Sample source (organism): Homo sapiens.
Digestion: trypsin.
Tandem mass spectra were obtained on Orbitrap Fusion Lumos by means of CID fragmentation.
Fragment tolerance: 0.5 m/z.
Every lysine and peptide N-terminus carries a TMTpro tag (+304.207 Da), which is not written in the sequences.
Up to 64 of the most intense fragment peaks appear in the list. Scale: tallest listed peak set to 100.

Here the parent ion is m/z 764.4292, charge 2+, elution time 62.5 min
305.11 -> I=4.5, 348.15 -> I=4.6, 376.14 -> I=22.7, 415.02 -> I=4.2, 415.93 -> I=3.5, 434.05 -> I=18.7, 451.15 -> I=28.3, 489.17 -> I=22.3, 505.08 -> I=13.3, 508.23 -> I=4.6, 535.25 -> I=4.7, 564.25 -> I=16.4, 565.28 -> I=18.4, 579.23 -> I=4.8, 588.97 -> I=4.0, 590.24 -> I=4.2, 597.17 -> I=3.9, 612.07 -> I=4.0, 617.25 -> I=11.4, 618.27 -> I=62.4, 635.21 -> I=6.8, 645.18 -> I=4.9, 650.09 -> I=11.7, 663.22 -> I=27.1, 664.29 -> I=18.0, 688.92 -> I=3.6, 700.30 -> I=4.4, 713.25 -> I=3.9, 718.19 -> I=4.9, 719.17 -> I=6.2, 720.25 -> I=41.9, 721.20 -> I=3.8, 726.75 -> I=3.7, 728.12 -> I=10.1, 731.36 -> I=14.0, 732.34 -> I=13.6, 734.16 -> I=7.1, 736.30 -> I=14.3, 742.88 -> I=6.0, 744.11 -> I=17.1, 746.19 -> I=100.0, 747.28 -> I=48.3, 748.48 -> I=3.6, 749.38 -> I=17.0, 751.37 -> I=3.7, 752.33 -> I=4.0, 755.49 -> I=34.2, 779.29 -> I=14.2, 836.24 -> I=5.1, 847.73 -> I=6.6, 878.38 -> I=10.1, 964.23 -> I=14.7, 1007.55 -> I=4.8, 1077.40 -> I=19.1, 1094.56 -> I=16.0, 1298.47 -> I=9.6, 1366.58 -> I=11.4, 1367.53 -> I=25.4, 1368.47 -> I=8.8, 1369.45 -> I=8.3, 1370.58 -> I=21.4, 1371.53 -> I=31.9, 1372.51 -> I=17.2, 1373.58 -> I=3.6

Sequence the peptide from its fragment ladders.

The precursor, m/z 764.4292 with charge state 2+, has neutral mass 1526.844 Da.

We read the y series from the C-terminus, starting from water plus a proton (19.018):
y1 451.15: +432.13 = K(+304.21)
y2 564.25: +113.10 = L/I
y4 749.38: +185.13 = perhaps A + N, or G + Q (order unknown)
y5 878.38: +129.00 = E
y6 1007.55: +129.17 = E
y7 1094.56: +87.01 = S
Interval from the last y ion to the full peptide (MH+): 433.29 = E with the terminal +304.21

The b ions, taken from the N-terminus, build up from a proton (1.007):
b1 434.05: +433.04 = E with the terminal +304.21
b3 650.09: +216.04 = perhaps C + L/I, or D + T, or E + S (order unknown)
b4 779.29: +129.20 = E
b5 836.24: +56.95 = G
b6 964.23: +127.99 = Q
b7 1077.40: +113.17 = L/I
The last b ion falls 432.44 short of MH+ minus water, which corresponds to K(+304.21)

Result: ESEEGQLK, 1526.844 Da (calculated). These steps cannot tell L from I.

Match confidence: confident
Identified fragments:
  434.05 b(1)
  451.15 y(1)
  564.25 y(2)
  650.09 b(3)
  731.36 y(4)-H2O
  749.38 y(4)
  755.49 prec-H2O^2
  779.29 b(4)
  836.24 b(5)
  878.38 y(5)
  964.23 b(6)
  1007.55 y(6)
  1077.40 b(7)
  1094.56 y(7)